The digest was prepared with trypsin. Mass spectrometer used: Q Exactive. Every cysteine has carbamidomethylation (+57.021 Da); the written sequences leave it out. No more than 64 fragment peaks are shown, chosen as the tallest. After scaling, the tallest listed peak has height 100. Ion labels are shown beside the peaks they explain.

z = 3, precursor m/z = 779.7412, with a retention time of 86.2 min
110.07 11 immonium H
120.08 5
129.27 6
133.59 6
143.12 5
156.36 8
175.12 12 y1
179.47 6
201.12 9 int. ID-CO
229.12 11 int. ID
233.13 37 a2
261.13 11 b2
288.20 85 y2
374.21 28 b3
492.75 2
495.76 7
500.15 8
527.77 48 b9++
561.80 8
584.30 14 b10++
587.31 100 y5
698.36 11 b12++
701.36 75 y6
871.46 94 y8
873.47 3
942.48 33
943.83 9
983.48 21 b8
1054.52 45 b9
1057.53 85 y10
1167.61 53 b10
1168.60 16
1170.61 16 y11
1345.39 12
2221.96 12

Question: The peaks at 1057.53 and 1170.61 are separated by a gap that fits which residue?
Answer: Measured gap 113.08 versus residue mass 113.08: a match to leucine or isoleucine (L/I).

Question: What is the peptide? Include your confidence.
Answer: M[+15.9949]LLELTHEAIIDAGLNPSDLR
Assignment confidence: 99%

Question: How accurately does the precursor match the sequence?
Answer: The calculated value is m/z 779.7421, and the resulting error is -1.2 ppm.

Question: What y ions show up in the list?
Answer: y1, y2, y5, y6, y8, y10 and y11.

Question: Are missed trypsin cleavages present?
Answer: None present.

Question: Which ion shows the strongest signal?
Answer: For m/z 587.31, the assignment is y5: the last 5 residues (PSDLR), charge 1+.